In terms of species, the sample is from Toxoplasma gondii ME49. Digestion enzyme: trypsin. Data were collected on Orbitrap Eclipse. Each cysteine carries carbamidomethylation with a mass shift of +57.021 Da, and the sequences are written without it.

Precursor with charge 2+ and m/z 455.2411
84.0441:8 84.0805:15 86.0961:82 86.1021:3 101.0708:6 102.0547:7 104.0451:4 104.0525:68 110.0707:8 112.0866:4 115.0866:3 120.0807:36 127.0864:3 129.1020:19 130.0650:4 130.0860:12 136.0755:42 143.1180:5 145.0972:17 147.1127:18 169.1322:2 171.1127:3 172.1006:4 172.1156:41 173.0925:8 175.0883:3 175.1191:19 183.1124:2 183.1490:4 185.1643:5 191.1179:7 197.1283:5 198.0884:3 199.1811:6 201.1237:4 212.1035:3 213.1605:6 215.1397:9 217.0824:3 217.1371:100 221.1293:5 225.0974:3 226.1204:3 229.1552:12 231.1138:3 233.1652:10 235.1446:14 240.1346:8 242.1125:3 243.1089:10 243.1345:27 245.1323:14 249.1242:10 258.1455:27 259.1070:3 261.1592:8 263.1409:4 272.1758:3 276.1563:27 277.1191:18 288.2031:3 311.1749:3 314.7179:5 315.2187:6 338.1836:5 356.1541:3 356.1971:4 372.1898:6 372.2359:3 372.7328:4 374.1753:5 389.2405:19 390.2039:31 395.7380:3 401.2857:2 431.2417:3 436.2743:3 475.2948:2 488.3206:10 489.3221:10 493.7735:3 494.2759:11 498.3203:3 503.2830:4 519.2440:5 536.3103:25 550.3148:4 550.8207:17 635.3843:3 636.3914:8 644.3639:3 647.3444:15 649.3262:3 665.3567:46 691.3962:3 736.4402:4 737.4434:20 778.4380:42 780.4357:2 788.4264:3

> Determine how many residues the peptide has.
7 residues in total.

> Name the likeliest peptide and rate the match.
{"MLEFIEK": "very high, 99%"}

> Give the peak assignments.
147.1127 y1, 276.1563 y2, 389.2405 y3, 536.3103 y4, 665.3567 y5, 778.4380 y6, 245.1323 b2, 374.1753 b3, 129.1020 y1-H2O, 130.0860 y1-NH3, 258.1455 y2-H2O, 647.3444 y5-H2O, 217.1371 a2, 215.1397 int LE-CO, 233.1652 int FI-CO, 243.1345 int LE, 249.1242 int EF-CO, 259.1070 int EF-H2O, 261.1592 int FI, 277.1191 int EF, 372.1898 int LEF-H2O, 390.2039 int LEF, 519.2440 int EFIE, 84.0441 imm. E-H2O, 84.0805 imm. K-NH3, 86.0961 imm. L/I, 102.0547 imm. E, 104.0525 imm. M, 120.0807 imm. F

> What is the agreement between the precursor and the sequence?
The m/z calculates to 455.2411, so the error is -0.1 ppm.

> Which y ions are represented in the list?
y1, y2, y3, y4, y5 and y6.